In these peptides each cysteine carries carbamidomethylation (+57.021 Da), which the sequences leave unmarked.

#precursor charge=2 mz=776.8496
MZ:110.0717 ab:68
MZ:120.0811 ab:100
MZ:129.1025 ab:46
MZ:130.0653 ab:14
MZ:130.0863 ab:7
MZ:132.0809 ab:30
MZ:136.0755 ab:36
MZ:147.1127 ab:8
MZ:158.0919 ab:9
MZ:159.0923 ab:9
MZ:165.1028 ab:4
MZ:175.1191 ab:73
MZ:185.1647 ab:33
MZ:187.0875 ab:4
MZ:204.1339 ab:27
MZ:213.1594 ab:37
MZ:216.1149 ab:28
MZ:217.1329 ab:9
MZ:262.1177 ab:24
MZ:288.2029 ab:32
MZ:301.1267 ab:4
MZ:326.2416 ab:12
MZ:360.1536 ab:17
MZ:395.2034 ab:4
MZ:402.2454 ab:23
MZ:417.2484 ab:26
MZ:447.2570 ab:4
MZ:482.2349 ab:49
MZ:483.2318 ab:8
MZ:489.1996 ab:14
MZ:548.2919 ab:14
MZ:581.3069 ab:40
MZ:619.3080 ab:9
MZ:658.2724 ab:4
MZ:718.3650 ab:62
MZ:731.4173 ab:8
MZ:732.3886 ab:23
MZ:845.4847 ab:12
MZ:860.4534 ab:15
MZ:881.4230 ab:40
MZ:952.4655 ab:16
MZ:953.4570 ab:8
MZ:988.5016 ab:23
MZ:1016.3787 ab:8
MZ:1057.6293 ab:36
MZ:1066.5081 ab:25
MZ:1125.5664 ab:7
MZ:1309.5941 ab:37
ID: GWGGENAYHVSGYR (prob. 99%)
PTMs: none
Precursor error: -0.5 ppm
Matched intensity: 44%
Bond coverage: 10 of 13
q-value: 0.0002
Interpreted peaks: y1 at 175.1191, immonium H at 110.0717, y6 at 718.3650, y4 at 482.2349, y7 at 881.4230, y5 at 581.3069, y12 at 1309.5941, immonium Y at 136.0755, a2 at 216.1149, y9 at 1066.5081, y8 at 952.4655, immonium W at 159.0923, y1-NH3 at 158.0919, y3 at 395.2034, b3 at 301.1267

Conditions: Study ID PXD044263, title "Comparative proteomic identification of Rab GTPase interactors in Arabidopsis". The sample was taken from Arabidopsis thaliana. Recorded for this sample: strain: Col-0; material: roots; treatment: naphthyl acetic acid; dose: 5 µM; time: 3 days after treatment (17 days growth); medium: 0.3x Murashige and Skoog, 1% sucrose, liquid; extract: anti-GFP co-immunoprecipitation of crosslinked microsomes. The proteins were cleaved with trypsin. Acquired on Q Exactive.